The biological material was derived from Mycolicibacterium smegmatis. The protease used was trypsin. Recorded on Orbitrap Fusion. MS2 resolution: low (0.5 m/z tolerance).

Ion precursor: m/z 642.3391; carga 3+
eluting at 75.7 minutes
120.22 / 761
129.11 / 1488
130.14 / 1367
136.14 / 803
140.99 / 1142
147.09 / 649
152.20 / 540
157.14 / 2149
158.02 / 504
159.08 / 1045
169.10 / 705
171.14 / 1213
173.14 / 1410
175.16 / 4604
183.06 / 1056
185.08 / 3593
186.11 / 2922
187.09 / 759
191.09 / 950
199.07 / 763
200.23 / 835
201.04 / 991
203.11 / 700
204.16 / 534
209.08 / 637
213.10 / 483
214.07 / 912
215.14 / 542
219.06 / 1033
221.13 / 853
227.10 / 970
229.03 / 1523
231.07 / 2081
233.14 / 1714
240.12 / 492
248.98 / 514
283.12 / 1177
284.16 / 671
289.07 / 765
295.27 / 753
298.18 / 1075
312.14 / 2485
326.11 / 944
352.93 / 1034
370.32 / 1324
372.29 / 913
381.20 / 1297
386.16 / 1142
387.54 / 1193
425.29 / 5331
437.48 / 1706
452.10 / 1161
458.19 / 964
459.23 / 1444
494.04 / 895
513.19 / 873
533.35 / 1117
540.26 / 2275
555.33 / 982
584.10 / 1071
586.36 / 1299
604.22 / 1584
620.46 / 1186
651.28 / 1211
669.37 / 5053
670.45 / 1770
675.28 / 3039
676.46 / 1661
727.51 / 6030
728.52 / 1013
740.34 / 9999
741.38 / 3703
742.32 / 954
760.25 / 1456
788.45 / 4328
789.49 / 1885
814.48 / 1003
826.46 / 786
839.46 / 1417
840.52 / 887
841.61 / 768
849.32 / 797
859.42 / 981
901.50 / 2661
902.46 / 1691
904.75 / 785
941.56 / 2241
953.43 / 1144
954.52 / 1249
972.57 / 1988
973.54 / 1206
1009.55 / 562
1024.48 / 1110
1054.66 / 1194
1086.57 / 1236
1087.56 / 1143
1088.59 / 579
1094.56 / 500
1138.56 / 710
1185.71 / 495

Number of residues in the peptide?
A total of 17 residues.

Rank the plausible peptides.
AFTHFALLANVAEDIHR
Posterior probability: 99%

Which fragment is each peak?
immonium F (120.22), y1 (175.16), a2 (191.09), y3^2 (213.10), b2 (219.06), y2 (312.14), y3 (425.29), y4 (540.26), b5 (604.22), y5-18 (651.28), y5 (669.37), y5 isotope (670.45), b6 (675.28), b6 isotope (676.46), y6 (740.34), y6 isotope (741.38), b7 (788.45), b7 isotope (789.49), y7 (839.46), y7 isotope (840.52), b8 (901.50), b8 isotope (902.46), y8 (953.43), b9-18 (954.52), b9 (972.57), b9 isotope (973.54), y9 (1024.48), b10 (1086.57), b11 (1185.71)

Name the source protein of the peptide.
Phosphoenolpyruvate carboxylase (ppc, A0QWX4), residues 93 to 109.

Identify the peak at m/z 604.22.
The identity of the m/z 604.22 peak is b5: the first 5 residues (AFTHF), charge 1+.